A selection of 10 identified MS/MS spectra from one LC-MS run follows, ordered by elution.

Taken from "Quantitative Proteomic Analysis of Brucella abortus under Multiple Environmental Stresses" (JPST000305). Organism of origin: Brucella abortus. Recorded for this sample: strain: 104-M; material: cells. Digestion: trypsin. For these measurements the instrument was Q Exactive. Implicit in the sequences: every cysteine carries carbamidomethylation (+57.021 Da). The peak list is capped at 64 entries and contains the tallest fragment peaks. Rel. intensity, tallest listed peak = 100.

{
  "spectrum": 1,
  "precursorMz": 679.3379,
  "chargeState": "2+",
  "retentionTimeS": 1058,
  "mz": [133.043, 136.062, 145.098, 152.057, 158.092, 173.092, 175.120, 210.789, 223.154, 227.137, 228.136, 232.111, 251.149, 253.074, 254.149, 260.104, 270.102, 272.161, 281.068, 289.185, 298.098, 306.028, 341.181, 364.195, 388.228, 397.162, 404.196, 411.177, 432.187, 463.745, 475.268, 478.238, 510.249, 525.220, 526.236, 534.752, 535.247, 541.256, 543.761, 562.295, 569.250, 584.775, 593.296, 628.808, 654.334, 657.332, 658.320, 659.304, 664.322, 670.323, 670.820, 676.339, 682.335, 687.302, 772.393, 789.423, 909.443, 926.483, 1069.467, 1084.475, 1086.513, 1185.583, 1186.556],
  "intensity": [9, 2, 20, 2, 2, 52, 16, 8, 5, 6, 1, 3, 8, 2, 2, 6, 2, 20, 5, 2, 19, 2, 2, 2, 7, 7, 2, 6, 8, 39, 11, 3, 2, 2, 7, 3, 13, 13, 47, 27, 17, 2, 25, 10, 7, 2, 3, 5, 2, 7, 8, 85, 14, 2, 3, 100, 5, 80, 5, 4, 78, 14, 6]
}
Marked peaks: 133.043 = C(cam) immonium, 145.098 = a2, 158.092 = y1-NH3, 173.092 = b2, 175.120 = y1, 223.154 = internal HL-CO, 228.136 = internal LN, 251.149 = internal HL, 254.149 = b3-H2O, 270.102 = internal CH-CO, 272.161 = b3, 298.098 = internal CH, 388.228 = y4, 404.196 = a4, 432.187 = b4, 463.745 = y9++, 475.268 = y5, 510.249 = internal VCHL, 534.752 = y10-H2O++, 535.247 = y10-NH3++, 541.256 = a5, 543.761 = y10++, 562.295 = y6, 569.250 = b5, 593.296 = y11++, 628.808 = y12++, 664.322 = b6-H2O, 670.820 = parent-NH3++, 676.339 = y7, 682.335 = b6, 772.393 = y8-NH3, 789.423 = y8, 926.483 = y9, 1086.513 = y10, 1185.583 = y11
Possible peptides:
#1 TAVCHLNSSGGVR (confidence 0.99)

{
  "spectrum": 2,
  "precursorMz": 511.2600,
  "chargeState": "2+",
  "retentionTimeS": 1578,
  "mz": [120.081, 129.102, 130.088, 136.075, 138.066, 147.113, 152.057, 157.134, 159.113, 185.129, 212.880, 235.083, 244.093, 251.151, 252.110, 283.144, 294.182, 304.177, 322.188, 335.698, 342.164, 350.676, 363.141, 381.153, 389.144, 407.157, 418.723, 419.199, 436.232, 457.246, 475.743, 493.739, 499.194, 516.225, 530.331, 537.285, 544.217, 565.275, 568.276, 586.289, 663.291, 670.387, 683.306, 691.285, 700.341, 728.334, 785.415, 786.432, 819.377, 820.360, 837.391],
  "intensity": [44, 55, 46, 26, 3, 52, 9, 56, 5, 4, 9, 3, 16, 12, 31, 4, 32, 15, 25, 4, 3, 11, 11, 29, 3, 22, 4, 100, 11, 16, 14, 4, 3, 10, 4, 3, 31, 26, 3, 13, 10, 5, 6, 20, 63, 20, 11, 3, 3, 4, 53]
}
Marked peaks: 120.081 = F immonium, 129.102 = y1-H2O, 130.088 = y1-NH3, 136.075 = Y immonium, 147.113 = y1, 157.134 = a2, 185.129 = b2, 244.093 = internal NE, 251.151 = internal LH, 252.110 = internal HN, 283.144 = b5++, 294.182 = y2, 304.177 = b3-H2O, 322.188 = b3, 363.141 = internal HNE-H2O, 381.153 = internal HNE, 389.144 = internal NEY-H2O, 407.157 = internal NEY, 419.199 = y6++, 436.232 = b4, 457.246 = y3, 475.743 = y7++, 544.217 = internal HNEY, 565.275 = b5, 568.276 = y4-H2O, 586.289 = y4, 683.306 = y5-NH3, 700.341 = a6, 728.334 = b6, 819.377 = y6-H2O, 820.360 = y6-NH3, 837.391 = y6
Possible peptides:
#1 ALHNEYFK (confidence 0.99)

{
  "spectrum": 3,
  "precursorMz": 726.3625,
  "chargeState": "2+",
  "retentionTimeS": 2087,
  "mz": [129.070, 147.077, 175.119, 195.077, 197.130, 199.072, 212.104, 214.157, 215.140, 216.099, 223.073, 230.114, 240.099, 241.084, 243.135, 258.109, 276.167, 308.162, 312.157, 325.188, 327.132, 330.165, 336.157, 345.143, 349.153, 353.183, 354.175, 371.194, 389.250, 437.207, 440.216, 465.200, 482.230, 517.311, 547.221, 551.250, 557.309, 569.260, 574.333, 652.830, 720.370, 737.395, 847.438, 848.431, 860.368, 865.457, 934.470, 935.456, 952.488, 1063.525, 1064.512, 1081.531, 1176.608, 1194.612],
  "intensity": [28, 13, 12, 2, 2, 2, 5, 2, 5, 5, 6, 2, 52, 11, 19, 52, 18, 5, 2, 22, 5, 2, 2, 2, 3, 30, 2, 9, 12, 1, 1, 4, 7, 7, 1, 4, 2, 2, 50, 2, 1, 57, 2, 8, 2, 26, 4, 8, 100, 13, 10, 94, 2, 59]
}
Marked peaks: 175.119 = y1, 197.130 = internal IT-H2O, 215.140 = internal IT, 216.099 = internal SQ, 230.114 = a2, 240.099 = b2-H2O, 241.084 = b2-NH3, 243.135 = internal IE, 258.109 = b2, 276.167 = y2, 312.157 = internal IES-H2O, 327.132 = internal ESQ-H2O, 330.165 = internal IES, 345.143 = internal ESQ, 349.153 = internal QYG, 353.183 = b3-H2O, 371.194 = b3, 389.250 = y3, 482.230 = b4-H2O, 517.311 = y4, 557.309 = y5-NH3, 569.260 = b5-H2O, 574.333 = y5, 652.830 = y11-H2O++, 720.370 = y6-NH3, 737.395 = y6, 847.438 = y7-H2O, 848.431 = y7-NH3, 865.457 = y7, 934.470 = y8-H2O, 935.456 = y8-NH3, 952.488 = y8, 1063.525 = y9-H2O, 1064.512 = y9-NH3, 1081.531 = y9, 1176.608 = y10-H2O, 1194.612 = y10
Possible peptides:
#1 EQIESQYGQITR (confidence 0.99)

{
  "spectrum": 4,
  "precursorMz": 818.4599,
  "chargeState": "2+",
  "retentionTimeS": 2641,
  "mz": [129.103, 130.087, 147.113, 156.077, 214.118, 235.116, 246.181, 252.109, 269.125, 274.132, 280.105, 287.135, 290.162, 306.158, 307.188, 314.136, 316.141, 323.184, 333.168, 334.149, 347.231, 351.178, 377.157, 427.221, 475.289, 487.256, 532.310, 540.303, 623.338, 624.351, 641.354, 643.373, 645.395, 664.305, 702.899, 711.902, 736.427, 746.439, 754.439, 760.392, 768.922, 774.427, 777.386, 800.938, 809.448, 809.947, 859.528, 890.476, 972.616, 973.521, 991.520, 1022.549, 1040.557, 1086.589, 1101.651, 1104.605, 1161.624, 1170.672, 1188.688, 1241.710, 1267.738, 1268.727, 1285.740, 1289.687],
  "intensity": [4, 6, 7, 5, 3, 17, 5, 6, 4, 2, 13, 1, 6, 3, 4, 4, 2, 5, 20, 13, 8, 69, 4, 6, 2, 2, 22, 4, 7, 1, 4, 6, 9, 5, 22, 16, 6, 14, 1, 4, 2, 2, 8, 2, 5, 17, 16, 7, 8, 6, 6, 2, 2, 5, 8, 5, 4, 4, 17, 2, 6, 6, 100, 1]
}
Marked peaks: 129.103 = y1-H2O, 130.087 = y1-NH3, 147.113 = y1, 214.118 = b2, 246.181 = y2, 252.109 = internal NH, 269.125 = internal GQT-H2O, 287.135 = internal GQT, 314.136 = internal PSE, 323.184 = a3, 333.168 = b3-H2O, 334.149 = b3-NH3, 347.231 = y3, 351.178 = b3, 427.221 = internal PSEI, 475.289 = y4, 487.256 = b9-H2O++, 532.310 = y5, 540.303 = internal PSEIL, 641.354 = internal PSEILT, 643.373 = y12++, 645.395 = y6, 664.305 = b6, 702.899 = y13-H2O++, 711.902 = y13++, 746.439 = y7, 768.922 = y14++, 777.386 = b7, 809.448 = parent-H2O++, 809.947 = parent-NH3++, 859.528 = y8, 890.476 = b8, 972.616 = y9, 973.521 = b9-H2O, 991.520 = b9, 1086.589 = b10-H2O, 1101.651 = y10, 1104.605 = b10, 1161.624 = b11, 1170.672 = y11-H2O, 1188.688 = y11, 1267.738 = y12-H2O, 1268.727 = y12-NH3, 1285.740 = y12, 1289.687 = b12
Possible peptides:
#1 VNHPSEILTIGQTVK (confidence 0.99)

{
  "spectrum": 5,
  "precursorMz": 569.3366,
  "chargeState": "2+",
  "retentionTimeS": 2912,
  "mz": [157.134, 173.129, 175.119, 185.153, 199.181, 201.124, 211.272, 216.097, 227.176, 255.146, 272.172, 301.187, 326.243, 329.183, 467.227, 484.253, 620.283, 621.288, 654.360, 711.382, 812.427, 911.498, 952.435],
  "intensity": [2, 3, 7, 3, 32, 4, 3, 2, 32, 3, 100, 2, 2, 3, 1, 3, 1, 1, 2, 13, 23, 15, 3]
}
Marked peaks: 173.129 = internal VT-CO, 175.119 = y1, 199.181 = a2, 201.124 = internal VT, 216.097 = internal TGG, 227.176 = b2, 255.146 = y2-NH3, 272.172 = y2, 326.243 = b3, 329.183 = internal TGGL, 467.227 = y4-NH3, 484.253 = y4, 654.360 = y6, 711.382 = y7, 812.427 = y8, 911.498 = y9
Possible peptides:
#1 LLVTGGLPDPR (confidence 0.99)

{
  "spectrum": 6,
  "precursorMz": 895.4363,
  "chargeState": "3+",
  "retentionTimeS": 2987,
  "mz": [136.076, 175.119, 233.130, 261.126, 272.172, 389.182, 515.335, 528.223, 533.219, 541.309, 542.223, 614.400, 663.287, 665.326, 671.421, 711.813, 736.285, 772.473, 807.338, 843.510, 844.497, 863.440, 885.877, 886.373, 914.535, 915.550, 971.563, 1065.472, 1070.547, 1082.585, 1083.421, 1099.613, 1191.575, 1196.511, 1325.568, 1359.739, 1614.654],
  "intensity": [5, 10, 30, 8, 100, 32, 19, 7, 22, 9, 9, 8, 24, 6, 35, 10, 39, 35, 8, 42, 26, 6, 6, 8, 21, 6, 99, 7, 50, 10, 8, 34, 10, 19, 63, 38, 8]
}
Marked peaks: 136.076 = Y immonium, 175.119 = y1, 233.130 = internal PY-CO, 261.126 = internal PY, 389.182 = internal PYQ, 515.335 = y5, 533.219 = b9-H2O++, 541.309 = y12-H2O++, 542.223 = b9++, 614.400 = y6, 663.287 = b11++, 671.421 = y7, 711.813 = b12++, 736.285 = b6, 772.473 = y8, 843.510 = y9, 885.877 = b15++, 886.373 = b15++ isotope, 914.535 = y10, 971.563 = y11, 1082.585 = y12-NH3, 1083.421 = b9, 1099.613 = y12, 1196.511 = b10, 1325.568 = b11, 1359.739 = y14
Possible peptides:
#1 MESHNHPSYIEPYQGAATGVGGILR (confidence 0.99)

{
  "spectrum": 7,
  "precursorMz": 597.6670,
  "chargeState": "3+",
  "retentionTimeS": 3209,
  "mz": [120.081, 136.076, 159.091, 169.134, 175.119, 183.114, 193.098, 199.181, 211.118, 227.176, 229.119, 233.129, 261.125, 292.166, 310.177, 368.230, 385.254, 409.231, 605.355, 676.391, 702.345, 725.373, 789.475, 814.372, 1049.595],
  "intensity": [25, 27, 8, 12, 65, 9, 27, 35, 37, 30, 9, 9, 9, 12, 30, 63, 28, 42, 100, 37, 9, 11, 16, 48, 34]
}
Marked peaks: 136.076 = Y immonium, 175.119 = y1, 199.181 = a2, 227.176 = b2, 229.119 = internal VE, 233.129 = internal PY-CO, 261.125 = internal PY, 409.231 = y3, 605.355 = y5, 676.391 = y6, 789.475 = y7, 1049.595 = y9
Possible peptides:
#1 LLVETDAPYLAPVPHR (confidence 0.90)

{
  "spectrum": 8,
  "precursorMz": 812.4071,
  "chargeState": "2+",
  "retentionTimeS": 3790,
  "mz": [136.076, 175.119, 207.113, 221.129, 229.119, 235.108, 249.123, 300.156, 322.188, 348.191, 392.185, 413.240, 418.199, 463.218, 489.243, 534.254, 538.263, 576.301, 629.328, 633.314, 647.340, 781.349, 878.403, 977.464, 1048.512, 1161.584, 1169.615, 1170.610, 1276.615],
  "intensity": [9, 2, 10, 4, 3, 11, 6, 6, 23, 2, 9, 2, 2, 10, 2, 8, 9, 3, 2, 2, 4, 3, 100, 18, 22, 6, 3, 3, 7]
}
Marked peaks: 136.076 = Y immonium, 175.119 = y1, 207.113 = a2, 229.119 = internal LD, 235.108 = b2, 300.156 = internal DLA, 322.188 = y2, 348.191 = b3, 392.185 = internal YLD, 413.240 = internal LDLA, 463.218 = b4, 489.243 = y9++, 538.263 = y4, 576.301 = b5, 629.328 = b6-H2O, 647.340 = b6, 781.349 = y7, 878.403 = y8, 977.464 = y9, 1048.512 = y10, 1161.584 = y11, 1276.615 = y12
Possible peptides:
#1 AYLDLAVPGADTDFR (confidence 0.99)

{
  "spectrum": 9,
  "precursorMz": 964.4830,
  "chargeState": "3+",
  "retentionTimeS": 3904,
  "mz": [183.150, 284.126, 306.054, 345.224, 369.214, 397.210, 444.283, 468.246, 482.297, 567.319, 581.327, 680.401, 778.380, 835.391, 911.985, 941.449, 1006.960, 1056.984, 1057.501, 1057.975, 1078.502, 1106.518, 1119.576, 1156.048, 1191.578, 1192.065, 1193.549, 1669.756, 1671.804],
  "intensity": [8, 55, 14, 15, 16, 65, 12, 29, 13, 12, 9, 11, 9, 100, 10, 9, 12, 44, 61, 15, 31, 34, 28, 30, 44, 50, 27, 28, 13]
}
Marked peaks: 183.150 = a2, 284.126 = internal PAD, 345.224 = y3, 369.214 = a4, 397.210 = b4, 468.246 = internal PADIA, 581.327 = b6, 680.401 = b7, 778.380 = y7, 835.391 = y14++, 941.449 = y8, 1056.984 = y18++, 1078.502 = y9, 1106.518 = y19++, 1156.048 = y20++, 1191.578 = y21++, 1193.549 = y10, 1669.756 = y14
Possible peptides:
#1 LPADIAVVTNIDPEHLDHYGNFDAVR (confidence 0.90)

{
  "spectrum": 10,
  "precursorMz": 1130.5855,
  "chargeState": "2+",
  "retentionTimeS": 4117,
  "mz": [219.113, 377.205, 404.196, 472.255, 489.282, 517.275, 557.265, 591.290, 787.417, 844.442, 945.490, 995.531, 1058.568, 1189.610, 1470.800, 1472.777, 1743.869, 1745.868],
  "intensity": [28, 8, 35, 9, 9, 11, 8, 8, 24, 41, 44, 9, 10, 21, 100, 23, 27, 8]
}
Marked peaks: 219.113 = b2, 377.205 = y3, 404.196 = b4, 489.282 = a5, 517.275 = b5, 557.265 = b6-NH3, 591.290 = y5, 787.417 = y7, 844.442 = y8, 945.490 = y9, 1058.568 = y10, 1189.610 = y11, 1470.800 = y14, 1743.869 = y17
Possible peptides:
#1 AFANIGSEPALMLTGPVDVTEK (confidence 0.99)